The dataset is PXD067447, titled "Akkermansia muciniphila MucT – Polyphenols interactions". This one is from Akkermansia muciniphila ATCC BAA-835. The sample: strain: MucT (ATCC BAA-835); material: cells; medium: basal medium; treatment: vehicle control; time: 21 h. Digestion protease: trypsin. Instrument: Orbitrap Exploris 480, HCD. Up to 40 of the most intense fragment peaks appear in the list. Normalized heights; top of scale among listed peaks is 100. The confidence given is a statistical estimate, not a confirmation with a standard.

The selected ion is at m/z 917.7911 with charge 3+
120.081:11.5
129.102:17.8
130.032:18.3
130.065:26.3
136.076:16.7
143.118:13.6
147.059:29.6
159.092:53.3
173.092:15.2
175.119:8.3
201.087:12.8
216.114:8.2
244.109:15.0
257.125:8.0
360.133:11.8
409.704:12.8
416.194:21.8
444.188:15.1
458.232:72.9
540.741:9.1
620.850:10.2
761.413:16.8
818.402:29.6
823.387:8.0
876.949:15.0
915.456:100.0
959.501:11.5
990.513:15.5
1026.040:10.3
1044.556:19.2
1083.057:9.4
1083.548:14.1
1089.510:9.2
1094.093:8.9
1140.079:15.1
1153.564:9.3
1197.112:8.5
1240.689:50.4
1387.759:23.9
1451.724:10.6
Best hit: AANCLNNANITTVGQLAMKSESEMLK, probability 90%
Chemical formula: C113H195N33O40S3 | Calculated mass: 2750.3401 Da | Matched intensity: 16% | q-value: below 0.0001 | Precursor neutral mass: 2750.351 Da | Stretches of unproven order: A1-N3, N9-I10, T11-V13, G14-L16, A17-K19, S20-K26
Fragment annotation:
ion	m/z
y1-H2O	129.102
b3	257.125
b4	360.133
y7	823.387
y16++	876.949
y18++	990.513
y19++	1026.040
y20++	1083.057
y21++	1140.079
y10	1153.564
y13	1451.724